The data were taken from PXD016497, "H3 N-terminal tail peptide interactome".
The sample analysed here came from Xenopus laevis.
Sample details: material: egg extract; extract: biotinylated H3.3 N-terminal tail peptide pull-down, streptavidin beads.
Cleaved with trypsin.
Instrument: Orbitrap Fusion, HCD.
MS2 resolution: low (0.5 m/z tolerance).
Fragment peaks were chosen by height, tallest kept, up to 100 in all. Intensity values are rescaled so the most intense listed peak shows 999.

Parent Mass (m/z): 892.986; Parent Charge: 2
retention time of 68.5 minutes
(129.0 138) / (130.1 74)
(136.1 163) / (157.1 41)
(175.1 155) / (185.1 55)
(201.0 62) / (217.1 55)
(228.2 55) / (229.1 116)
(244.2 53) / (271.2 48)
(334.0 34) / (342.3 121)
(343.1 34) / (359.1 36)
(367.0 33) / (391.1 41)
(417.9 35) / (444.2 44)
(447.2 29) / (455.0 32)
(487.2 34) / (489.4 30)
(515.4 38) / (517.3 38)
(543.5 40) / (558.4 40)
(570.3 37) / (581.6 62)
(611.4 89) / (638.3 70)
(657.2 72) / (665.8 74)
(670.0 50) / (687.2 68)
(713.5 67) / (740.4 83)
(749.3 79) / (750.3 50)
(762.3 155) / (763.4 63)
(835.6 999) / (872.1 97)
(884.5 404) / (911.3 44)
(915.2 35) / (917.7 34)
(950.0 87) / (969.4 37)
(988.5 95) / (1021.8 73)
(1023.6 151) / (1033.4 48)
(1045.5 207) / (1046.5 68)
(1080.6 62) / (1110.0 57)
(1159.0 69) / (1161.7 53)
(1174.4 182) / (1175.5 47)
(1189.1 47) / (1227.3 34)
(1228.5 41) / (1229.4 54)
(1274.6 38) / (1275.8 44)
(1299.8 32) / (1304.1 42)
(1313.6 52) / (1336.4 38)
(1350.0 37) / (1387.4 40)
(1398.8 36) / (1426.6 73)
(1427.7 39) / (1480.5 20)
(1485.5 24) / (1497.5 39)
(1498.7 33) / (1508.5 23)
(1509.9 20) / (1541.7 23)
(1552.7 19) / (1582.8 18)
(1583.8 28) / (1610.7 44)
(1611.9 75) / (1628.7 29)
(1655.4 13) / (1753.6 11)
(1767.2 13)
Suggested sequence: DILLREGPEGFAQAIR
ID confidence: secure
Mods: none | Calculated monoisotopic mass: 1783.9581 Da | Explained intensity: 46% | Bonds covered: 13 of 15 | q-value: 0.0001 | Precursor neutral mass: 1783.957 Da | Stretches of unproven order: P8-E9, A14-I15
Interpreted peaks:
- 157.1: y1-H2O
- 175.1: y1
- 201.0: a2
- 229.1: b2
- 271.2: y2-NH3
- 342.3: b3
- 359.1: y3
- 487.2: y4
- 558.4: y5
- 611.4: b5
- 665.8: y12++
- 740.4: b6
- 762.3: y7
- 763.4: y7 isotope
- 835.6: y15++
- 988.5: y9
- 1023.6: b9
- 1045.5: y10
- 1046.5: y10 isotope
- 1080.6: b10
- 1174.4: y11
- 1175.5: y11 isotope
- 1313.6: y12-NH3
- 1610.7: b15